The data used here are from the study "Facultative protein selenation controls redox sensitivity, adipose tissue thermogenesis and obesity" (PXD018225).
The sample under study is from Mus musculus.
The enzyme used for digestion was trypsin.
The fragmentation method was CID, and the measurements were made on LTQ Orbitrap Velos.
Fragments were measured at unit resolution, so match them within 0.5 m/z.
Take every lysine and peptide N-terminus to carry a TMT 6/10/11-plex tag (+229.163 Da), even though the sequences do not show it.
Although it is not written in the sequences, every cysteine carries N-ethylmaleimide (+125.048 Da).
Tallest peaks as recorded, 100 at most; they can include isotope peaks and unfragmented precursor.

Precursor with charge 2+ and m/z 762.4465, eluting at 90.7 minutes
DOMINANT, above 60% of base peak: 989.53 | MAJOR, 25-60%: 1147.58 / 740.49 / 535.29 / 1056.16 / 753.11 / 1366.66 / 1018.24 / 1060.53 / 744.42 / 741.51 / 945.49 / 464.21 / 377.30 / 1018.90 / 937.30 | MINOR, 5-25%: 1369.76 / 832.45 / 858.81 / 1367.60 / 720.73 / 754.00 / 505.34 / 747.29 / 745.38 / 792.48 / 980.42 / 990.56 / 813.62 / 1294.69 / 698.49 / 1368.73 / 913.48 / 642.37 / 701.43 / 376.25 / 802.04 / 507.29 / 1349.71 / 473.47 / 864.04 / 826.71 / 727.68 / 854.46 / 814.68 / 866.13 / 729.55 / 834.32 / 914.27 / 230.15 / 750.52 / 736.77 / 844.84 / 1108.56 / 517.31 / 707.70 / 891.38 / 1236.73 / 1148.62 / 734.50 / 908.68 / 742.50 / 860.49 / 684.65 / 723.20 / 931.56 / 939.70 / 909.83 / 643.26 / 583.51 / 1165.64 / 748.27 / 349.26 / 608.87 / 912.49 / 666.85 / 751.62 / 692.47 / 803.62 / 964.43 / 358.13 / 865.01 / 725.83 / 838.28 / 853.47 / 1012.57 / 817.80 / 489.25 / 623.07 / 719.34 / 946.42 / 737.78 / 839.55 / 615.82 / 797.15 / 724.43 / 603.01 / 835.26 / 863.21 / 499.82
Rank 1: FSAPSLLYGALR
Certainty: very high
PTMs: only the fixed ones; Elemental formula: C69[13C]4H115N16[15N]O18; Calculated mass: 1522.8711 Da; Mass error: +4.8 ppm; Explained intensity: 31%; Backbone bonds with an ion: 10 of 11; Source protein: E1A-binding protein p400 (Ep400, Q8CHI8); Protein positions: 1080-1091; Protein's organism: Mus musculus
Annotation: 692.47 = y6, 989.53 = y9, 1060.53 = y10, 1147.58 = y11, 377.30 = b1, 464.21 = b2, 535.29 = b3, 719.34 = b5, 832.45 = b6, 945.49 = b7, 1108.56 = b8, 1165.64 = b9, 1236.73 = b10, 1349.71 = b11, 517.31 = b3-18, 701.43 = b5-18, 349.26 = a1, 507.29 = a3, 753.11 = precursor-18^2, 946.42 = b7+i, 990.56 = y9+i, 1148.62 = y11+i